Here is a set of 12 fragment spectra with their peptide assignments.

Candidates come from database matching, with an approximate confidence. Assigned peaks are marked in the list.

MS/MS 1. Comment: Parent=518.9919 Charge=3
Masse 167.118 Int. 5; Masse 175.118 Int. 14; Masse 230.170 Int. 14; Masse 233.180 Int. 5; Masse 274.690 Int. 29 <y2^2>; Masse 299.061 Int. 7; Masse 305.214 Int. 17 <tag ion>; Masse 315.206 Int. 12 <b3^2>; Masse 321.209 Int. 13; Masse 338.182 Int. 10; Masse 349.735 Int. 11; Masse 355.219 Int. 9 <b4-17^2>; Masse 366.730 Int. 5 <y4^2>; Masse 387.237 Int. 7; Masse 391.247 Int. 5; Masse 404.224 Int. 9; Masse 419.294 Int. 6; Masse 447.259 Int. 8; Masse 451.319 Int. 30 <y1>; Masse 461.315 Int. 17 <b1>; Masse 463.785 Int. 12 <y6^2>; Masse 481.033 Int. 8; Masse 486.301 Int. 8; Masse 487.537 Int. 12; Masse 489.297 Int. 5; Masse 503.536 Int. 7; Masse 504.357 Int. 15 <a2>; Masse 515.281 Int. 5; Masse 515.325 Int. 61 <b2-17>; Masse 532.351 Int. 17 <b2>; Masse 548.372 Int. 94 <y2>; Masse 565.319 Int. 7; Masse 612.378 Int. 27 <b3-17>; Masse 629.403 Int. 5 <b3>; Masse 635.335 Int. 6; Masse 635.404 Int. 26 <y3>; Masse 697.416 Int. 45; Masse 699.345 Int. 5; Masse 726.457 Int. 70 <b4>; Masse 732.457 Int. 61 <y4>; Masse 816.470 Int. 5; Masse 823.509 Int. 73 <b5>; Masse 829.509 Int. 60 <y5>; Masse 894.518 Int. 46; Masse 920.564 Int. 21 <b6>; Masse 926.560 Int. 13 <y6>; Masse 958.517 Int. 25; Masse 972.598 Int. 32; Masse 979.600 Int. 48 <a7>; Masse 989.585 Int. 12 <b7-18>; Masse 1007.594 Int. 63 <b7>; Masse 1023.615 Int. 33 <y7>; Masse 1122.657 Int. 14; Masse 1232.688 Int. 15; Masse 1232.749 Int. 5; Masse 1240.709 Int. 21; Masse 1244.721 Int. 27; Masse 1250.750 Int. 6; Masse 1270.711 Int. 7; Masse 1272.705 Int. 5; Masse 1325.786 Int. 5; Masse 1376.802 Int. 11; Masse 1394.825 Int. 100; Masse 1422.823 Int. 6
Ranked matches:
- [+304.2071]-RAPPPPSPK[+304.2071], very strong
Theoretical neutral mass: 1553.9539 Da
Backbone bonds with an ion: 8 of 8

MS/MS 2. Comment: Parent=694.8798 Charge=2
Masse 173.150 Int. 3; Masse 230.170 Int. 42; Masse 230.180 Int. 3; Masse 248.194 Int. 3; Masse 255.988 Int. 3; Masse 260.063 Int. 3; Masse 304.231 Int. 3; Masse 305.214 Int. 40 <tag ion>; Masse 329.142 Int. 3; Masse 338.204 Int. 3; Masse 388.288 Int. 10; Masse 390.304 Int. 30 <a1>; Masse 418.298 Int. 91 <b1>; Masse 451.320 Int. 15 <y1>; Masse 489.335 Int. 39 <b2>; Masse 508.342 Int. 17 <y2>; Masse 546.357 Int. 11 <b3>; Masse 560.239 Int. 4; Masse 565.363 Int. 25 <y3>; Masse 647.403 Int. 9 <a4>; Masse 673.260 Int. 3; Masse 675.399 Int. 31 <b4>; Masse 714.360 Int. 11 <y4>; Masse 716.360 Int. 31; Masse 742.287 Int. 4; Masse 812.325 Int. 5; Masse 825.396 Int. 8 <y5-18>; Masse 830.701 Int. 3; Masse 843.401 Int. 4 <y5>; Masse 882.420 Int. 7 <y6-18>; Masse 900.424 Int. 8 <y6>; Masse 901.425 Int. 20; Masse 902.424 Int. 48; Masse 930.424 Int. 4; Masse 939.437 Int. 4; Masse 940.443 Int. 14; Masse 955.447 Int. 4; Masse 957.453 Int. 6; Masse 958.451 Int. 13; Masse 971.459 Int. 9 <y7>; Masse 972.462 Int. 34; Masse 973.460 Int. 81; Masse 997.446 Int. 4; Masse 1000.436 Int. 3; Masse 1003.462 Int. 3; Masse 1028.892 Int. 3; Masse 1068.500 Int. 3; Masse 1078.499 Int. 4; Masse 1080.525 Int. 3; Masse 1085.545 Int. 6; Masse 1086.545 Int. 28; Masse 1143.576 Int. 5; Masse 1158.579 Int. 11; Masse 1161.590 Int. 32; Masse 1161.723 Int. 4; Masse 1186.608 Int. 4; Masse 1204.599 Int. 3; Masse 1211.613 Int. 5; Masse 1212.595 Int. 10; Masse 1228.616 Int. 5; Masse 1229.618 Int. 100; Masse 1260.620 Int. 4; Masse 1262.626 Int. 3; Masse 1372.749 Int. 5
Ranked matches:
- [+304.2071]-LAGEC[+45.9877]GGK[+304.2071], strong

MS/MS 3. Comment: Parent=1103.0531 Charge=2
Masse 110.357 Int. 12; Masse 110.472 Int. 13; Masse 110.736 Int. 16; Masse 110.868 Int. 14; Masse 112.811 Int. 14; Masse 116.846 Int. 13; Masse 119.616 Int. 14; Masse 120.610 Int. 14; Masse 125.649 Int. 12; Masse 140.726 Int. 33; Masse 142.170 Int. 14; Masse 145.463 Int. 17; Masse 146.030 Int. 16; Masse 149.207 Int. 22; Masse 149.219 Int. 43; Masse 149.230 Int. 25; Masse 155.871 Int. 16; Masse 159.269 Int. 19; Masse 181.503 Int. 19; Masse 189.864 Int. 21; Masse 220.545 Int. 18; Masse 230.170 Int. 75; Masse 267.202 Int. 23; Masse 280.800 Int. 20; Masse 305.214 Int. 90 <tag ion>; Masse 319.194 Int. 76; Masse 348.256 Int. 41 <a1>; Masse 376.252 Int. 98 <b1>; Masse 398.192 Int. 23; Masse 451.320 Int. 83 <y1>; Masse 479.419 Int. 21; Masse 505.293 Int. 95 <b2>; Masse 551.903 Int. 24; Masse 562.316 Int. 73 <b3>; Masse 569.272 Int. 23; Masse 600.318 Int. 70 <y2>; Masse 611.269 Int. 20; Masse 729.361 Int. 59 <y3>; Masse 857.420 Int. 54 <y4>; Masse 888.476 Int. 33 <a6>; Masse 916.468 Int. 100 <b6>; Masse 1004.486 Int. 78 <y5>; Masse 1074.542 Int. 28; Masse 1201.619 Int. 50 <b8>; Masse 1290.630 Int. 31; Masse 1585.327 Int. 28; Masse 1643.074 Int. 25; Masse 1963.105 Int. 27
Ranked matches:
- [+304.2071]-AEGPQEWVFQEC[+45.9877]K[+304.2071], strong

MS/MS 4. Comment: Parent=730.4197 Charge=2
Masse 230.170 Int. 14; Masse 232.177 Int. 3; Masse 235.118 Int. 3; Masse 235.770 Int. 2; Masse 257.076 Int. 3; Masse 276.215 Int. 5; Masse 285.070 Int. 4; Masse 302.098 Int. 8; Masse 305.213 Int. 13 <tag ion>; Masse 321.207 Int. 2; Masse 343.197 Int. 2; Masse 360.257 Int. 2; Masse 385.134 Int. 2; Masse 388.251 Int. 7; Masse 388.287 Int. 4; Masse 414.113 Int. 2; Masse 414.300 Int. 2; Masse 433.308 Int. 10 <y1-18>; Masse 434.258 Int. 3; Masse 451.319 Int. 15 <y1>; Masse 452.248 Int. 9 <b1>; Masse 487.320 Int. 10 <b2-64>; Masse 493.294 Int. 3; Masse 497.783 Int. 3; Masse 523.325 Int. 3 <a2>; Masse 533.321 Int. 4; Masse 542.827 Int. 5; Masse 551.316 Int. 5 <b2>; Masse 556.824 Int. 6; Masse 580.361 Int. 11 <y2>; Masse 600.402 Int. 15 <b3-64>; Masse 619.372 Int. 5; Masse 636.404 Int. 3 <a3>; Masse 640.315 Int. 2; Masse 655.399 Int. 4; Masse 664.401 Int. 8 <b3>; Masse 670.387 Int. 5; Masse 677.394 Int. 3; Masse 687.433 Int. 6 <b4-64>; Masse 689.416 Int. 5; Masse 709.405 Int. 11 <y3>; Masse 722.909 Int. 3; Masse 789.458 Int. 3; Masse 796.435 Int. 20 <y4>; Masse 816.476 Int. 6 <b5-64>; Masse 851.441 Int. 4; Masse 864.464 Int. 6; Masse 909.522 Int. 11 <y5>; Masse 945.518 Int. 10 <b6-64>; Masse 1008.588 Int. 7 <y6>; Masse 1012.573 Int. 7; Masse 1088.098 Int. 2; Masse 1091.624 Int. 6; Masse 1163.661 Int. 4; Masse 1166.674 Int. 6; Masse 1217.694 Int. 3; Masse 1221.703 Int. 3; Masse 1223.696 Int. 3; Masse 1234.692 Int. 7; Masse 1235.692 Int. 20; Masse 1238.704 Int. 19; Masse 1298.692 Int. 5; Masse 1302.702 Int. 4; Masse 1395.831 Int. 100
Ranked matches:
- [+304.2071]-M[+15.9949]VISEEK[+304.2071], very strong
Theoretical neutral mass: 1458.8249 Da
Backbone bonds with an ion: 6 of 6

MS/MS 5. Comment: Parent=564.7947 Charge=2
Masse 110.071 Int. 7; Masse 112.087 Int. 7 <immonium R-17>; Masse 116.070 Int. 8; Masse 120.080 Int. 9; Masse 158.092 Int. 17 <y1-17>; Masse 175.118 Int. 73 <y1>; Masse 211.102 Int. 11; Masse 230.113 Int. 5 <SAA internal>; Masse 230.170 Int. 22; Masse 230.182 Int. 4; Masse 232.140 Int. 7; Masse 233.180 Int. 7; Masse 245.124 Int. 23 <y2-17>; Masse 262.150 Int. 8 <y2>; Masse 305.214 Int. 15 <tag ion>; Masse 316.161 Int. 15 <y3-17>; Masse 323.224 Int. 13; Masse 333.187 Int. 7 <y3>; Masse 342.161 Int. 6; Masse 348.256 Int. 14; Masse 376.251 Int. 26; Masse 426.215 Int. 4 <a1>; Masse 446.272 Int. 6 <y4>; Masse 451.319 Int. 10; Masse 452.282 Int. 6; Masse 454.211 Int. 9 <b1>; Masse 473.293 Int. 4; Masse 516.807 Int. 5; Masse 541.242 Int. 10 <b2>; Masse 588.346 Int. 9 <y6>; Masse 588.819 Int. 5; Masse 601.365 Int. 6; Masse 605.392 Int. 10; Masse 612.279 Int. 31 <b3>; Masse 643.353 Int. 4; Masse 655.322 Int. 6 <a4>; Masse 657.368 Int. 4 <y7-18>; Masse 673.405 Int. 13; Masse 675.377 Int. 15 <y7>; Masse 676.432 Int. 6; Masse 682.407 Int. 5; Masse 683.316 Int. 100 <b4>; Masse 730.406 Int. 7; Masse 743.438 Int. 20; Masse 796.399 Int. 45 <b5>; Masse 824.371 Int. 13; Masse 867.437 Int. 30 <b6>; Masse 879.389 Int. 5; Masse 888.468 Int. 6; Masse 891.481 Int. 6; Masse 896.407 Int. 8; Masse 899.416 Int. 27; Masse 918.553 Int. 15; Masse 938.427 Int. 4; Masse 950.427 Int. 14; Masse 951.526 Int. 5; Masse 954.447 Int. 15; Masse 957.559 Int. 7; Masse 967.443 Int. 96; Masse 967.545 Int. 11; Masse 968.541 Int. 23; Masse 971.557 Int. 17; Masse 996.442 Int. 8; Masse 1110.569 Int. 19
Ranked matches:
- [+304.2071]-C[+45.9877]SAALASR, strong

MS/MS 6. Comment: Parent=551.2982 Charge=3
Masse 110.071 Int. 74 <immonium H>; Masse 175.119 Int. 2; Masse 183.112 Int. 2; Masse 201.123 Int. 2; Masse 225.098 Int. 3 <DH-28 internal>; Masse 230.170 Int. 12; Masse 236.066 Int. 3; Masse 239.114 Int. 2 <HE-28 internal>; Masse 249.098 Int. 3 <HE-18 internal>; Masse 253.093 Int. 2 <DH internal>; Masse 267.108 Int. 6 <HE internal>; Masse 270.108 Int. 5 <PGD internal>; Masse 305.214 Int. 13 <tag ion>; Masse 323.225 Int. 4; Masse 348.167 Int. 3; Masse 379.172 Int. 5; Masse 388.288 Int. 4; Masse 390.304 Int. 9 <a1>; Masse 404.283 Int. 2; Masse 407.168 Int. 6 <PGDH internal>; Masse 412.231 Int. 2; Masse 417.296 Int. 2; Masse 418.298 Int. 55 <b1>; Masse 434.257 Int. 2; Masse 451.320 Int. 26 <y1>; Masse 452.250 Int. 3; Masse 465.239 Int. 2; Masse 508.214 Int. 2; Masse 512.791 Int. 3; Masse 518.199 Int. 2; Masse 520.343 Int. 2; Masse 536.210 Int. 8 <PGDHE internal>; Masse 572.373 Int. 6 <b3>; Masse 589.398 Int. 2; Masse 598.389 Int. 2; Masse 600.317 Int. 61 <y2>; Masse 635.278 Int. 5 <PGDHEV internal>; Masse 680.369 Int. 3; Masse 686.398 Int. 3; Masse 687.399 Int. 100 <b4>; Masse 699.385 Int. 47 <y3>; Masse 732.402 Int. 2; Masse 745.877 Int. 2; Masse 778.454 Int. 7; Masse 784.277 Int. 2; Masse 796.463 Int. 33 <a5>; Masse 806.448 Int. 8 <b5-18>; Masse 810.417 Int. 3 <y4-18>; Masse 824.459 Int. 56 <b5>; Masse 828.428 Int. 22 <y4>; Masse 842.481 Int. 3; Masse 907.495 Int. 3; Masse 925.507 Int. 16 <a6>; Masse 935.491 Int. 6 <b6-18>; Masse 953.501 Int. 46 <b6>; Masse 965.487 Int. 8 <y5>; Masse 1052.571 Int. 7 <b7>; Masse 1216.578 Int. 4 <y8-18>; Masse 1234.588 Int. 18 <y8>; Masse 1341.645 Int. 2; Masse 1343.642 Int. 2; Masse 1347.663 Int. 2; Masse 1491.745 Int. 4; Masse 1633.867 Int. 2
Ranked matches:
- [+304.2071]-LPGDHEVC[+45.9877]K[+304.2071], strong

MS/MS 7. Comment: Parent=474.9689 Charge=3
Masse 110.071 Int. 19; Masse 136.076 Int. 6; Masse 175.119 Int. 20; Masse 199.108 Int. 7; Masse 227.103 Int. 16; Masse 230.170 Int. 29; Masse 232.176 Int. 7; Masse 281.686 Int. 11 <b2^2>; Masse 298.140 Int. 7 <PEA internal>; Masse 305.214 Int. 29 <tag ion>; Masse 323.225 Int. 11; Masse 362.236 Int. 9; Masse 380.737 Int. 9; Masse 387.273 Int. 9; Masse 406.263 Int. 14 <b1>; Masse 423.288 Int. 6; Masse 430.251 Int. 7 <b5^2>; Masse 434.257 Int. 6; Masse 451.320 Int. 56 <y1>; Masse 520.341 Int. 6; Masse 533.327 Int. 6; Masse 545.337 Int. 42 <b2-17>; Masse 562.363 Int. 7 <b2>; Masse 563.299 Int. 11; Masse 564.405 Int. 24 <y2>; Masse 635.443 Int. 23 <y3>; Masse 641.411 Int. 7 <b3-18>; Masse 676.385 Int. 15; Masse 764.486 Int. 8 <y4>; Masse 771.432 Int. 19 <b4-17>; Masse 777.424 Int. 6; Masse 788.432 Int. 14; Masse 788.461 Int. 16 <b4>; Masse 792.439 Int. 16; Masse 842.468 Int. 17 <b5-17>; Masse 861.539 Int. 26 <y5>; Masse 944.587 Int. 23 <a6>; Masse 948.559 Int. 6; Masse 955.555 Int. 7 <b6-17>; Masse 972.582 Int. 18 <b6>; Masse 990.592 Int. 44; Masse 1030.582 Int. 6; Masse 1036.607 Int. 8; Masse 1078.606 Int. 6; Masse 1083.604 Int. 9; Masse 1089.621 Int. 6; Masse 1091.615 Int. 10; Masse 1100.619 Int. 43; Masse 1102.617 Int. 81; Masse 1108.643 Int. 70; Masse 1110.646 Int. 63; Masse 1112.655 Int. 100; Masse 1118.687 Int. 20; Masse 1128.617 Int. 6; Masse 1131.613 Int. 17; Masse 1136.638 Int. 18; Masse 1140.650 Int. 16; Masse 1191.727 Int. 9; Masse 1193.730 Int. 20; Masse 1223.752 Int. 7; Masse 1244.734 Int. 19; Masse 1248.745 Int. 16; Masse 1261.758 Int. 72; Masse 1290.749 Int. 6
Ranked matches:
- [+304.2071]-TRPEALK[+304.2071], very strong
Theoretical neutral mass: 1421.8851 Da
Backbone bonds with an ion: 6 of 6

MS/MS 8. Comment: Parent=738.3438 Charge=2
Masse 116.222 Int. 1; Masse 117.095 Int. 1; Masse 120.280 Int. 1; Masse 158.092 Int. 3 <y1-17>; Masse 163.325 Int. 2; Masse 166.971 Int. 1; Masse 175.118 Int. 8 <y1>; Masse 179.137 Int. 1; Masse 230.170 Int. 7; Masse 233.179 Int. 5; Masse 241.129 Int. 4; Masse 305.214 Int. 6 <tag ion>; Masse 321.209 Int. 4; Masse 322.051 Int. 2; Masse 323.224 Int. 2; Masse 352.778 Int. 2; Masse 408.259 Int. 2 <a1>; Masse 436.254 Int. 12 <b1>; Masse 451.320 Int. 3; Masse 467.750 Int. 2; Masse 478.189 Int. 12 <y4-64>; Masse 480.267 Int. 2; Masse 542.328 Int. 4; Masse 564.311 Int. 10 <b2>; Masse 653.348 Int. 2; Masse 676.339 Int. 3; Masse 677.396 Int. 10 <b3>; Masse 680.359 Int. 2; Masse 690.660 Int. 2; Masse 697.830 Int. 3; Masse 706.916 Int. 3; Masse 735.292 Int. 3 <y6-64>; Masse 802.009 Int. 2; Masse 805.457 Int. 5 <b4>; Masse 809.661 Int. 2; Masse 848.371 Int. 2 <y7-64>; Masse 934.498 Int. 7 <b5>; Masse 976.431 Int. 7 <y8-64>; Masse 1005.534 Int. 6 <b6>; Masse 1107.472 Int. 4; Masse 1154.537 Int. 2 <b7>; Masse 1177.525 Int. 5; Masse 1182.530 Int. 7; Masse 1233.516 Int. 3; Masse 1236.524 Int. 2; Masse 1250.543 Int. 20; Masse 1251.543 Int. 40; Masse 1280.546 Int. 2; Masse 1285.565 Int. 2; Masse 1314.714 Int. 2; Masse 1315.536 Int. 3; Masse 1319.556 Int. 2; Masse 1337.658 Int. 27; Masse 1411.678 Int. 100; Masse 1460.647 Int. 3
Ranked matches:
- [+304.2071]-MQLQEAC[+45.9877]M[+15.9949]R, strong

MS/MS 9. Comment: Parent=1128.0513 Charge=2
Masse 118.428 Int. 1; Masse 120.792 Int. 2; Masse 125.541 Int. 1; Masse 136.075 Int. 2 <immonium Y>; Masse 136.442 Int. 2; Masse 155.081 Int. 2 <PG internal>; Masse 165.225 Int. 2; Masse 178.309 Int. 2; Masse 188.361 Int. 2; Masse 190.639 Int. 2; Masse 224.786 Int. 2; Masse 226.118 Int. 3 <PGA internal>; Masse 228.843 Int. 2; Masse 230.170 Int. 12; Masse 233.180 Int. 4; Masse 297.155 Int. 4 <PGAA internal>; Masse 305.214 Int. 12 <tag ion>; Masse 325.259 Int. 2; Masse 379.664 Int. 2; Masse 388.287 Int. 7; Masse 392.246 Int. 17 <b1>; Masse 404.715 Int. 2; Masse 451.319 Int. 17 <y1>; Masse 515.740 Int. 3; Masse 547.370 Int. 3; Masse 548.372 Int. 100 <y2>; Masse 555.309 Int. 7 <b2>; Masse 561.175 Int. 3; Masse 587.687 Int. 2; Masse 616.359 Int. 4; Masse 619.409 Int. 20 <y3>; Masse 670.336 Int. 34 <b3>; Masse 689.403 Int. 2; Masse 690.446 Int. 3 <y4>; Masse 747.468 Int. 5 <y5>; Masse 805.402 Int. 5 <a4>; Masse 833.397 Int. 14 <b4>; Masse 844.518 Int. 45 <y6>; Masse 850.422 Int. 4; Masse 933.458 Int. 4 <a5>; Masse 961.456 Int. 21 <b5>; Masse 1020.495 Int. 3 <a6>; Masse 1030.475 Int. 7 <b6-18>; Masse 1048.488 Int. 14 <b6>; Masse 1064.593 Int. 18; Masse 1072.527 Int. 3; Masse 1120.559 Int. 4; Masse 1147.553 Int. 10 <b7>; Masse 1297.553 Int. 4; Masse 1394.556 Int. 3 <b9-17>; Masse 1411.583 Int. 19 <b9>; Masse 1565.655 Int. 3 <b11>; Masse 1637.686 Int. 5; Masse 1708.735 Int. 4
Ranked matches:
- [+304.2071]-SYDYQSVC[+45.9877]DPGAAPK[+304.2071], strong

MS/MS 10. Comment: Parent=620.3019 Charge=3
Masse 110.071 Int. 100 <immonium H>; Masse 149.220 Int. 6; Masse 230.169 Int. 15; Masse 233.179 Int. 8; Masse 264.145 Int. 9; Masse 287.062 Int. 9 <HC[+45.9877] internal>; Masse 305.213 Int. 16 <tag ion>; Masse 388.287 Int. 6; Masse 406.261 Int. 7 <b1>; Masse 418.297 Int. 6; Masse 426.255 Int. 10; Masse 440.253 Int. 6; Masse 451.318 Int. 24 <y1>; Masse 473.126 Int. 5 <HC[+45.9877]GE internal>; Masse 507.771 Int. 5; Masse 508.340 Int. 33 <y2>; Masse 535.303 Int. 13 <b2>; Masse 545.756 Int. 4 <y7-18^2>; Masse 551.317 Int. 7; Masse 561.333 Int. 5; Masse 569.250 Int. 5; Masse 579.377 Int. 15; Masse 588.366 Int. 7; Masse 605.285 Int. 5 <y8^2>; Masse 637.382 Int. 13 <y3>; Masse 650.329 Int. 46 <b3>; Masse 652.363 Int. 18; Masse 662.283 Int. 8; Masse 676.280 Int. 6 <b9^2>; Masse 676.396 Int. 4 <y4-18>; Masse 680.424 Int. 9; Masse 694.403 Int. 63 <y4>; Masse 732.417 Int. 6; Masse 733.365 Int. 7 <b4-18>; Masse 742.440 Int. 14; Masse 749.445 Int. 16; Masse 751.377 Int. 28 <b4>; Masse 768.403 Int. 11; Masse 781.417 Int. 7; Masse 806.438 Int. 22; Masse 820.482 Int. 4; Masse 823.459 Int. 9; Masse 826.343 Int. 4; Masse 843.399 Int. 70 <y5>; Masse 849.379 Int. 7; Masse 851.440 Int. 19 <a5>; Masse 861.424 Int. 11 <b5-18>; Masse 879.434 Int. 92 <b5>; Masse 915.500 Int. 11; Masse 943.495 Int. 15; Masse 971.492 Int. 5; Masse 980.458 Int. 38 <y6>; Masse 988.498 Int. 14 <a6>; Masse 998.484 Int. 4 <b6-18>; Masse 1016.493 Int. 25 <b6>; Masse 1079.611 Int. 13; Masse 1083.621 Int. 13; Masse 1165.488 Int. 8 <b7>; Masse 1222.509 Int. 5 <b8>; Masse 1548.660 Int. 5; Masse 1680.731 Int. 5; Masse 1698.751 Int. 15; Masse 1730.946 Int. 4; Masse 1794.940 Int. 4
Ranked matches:
- [+304.2071]-TEDTQHC[+45.9877]GEGK[+304.2071], strong

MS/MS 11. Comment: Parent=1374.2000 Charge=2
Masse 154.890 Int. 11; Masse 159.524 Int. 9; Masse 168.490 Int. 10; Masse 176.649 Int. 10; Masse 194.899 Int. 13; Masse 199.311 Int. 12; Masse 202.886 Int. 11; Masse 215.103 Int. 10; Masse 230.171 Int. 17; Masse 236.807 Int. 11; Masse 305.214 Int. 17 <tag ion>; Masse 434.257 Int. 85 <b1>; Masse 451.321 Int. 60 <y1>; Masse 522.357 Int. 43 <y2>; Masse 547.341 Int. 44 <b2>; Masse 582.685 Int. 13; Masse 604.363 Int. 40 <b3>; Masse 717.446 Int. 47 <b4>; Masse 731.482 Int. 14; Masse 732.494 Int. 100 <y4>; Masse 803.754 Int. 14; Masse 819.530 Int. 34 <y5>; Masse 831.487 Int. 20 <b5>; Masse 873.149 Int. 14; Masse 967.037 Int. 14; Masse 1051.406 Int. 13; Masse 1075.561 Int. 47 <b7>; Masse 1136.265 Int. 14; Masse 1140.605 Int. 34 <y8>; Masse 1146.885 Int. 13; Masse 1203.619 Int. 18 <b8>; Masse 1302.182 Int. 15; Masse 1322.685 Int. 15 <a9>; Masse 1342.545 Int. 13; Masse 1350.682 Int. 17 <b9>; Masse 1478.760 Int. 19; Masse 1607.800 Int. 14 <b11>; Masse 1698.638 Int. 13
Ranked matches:
- [+304.2071]-EIGINEDQFQEAC[+45.9877]TSPLAK[+304.2071], strong

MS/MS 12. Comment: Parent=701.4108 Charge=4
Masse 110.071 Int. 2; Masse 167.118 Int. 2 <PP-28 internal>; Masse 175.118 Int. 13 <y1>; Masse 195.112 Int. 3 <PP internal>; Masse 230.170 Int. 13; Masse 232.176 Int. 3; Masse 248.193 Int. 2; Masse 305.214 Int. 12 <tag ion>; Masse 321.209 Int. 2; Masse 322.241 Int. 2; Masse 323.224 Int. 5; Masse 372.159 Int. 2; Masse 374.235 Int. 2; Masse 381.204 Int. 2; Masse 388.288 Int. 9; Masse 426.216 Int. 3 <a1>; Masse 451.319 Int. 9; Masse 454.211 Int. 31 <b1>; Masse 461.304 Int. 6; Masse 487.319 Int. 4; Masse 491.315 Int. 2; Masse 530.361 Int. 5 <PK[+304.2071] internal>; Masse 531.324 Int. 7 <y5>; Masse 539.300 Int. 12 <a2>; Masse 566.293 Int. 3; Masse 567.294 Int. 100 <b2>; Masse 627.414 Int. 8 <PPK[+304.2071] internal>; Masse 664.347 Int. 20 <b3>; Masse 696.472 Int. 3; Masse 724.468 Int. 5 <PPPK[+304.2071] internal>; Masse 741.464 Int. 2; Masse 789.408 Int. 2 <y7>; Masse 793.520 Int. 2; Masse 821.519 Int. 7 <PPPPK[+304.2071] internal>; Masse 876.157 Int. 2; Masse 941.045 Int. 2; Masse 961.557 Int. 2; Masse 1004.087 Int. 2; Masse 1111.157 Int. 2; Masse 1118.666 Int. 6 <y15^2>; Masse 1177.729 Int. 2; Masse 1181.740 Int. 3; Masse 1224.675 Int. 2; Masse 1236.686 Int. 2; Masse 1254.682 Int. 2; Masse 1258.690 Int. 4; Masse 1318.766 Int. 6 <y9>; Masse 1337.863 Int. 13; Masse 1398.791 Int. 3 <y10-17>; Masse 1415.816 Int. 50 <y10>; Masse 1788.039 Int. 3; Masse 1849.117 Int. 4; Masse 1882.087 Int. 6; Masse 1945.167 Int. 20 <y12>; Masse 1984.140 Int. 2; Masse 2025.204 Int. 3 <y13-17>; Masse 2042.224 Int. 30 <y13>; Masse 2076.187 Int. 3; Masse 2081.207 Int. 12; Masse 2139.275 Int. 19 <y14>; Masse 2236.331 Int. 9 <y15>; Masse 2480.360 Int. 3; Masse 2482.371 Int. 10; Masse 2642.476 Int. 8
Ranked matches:
- [+304.2071]-C[+45.9877]LPPPPK[+304.2071]PPK[+304.2071]EESGLVR, strong

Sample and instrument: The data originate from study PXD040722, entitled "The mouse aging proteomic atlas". The sample derives from Mus musculus. Cleavage enzyme: trypsin. The spectra were recorded on Orbitrap Fusion Lumos.